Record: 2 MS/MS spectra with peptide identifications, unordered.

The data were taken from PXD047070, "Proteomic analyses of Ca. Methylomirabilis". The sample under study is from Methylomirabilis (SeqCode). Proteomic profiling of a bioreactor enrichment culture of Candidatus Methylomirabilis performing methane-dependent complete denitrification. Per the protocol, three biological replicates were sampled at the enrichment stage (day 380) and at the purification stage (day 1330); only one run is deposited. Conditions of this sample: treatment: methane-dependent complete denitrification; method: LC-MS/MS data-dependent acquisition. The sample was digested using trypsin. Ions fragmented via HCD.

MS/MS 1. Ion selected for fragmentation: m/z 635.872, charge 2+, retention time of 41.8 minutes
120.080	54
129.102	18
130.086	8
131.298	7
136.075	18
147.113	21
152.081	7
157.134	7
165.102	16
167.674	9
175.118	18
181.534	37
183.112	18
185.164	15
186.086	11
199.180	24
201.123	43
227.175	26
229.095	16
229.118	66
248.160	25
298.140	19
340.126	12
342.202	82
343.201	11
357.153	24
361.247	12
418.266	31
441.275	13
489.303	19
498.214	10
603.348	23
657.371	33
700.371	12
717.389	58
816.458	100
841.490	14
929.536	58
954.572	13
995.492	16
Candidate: LDILVNNAGITK (confidence 0.99)
Source protein: 3-oxoacyl-[acyl-carrier-protein] reductase (fabG, D5MFG4)
Assignments:
120.080	54	n/a
129.102	18	y1-H2O
130.086	8	y1-NH3
131.298	7	n/a
136.075	18	n/a
147.113	21	y1
152.081	7	n/a
157.134	7	n/a
165.102	16	n/a
167.674	9	n/a
175.118	18	n/a
181.534	37	n/a
183.112	18	n/a
185.164	15	n/a
186.086	11	NA internal
199.180	24	IL-CO internal
201.123	43	a2
227.175	26	IL internal
229.095	16	NN internal
229.118	66	b2
248.160	25	y2
298.140	19	n/a
340.126	12	n/a
342.202	82	b3
343.201	11	n/a
357.153	24	NNAG internal
361.247	12	y3
418.266	31	y4
441.275	13	n/a
489.303	19	y5
498.214	10	n/a
603.348	23	y6
657.371	33	n/a
700.371	12	n/a
717.389	58	y7
816.458	100	y8
841.490	14	n/a
929.536	58	y9
954.572	13	n/a
995.492	16	n/a

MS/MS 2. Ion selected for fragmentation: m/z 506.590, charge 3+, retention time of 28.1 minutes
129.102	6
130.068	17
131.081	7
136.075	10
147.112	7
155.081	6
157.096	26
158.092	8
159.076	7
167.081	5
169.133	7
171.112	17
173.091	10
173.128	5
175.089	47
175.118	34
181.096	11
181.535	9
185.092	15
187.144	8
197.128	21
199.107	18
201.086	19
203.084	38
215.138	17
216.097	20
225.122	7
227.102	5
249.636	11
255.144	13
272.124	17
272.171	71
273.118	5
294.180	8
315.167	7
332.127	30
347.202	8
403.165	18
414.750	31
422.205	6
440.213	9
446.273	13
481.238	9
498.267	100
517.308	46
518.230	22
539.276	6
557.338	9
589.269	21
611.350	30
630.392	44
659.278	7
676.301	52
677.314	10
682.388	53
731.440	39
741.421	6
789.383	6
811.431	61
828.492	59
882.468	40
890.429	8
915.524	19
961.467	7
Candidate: EISQVATISANNDR (confidence 0.99)
Source protein: Chaperonin GroEL (groEL, A0A564ZLJ9)
Assignments:
129.102	6	n/a
130.068	17	n/a
131.081	7	n/a
136.075	10	n/a
147.112	7	n/a
155.081	6	n/a
157.096	26	n/a
158.092	8	y1-NH3
159.076	7	n/a
167.081	5	n/a
169.133	7	n/a
171.112	17	n/a
173.091	10	n/a
173.128	5	n/a
175.089	47	n/a
175.118	34	y1
181.096	11	n/a
181.535	9	n/a
185.092	15	n/a
187.144	8	n/a
197.128	21	n/a
199.107	18	n/a
201.086	19	n/a
203.084	38	n/a
215.138	17	a2
216.097	20	n/a
225.122	7	b2-H2O
227.102	5	n/a
249.636	11	n/a
255.144	13	n/a
272.124	17	n/a
272.171	71	n/a
273.118	5	y2-NH3
294.180	8	n/a
315.167	7	n/a
332.127	30	n/a
347.202	8	n/a
403.165	18	n/a
414.750	31	n/a
422.205	6	n/a
440.213	9	b4-H2O
446.273	13	n/a
481.238	9	y9²⁺
498.267	100	n/a
517.308	46	n/a
518.230	22	y4
539.276	6	b5-H2O
557.338	9	n/a
589.269	21	y5
611.350	30	n/a
630.392	44	n/a
659.278	7	y6-NH3
676.301	52	y6
677.314	10	n/a
682.388	53	n/a
731.440	39	n/a
741.421	6	n/a
789.383	6	y7
811.431	61	n/a
828.492	59	n/a
882.468	40	n/a
890.429	8	y8
915.524	19	n/a
961.467	7	y9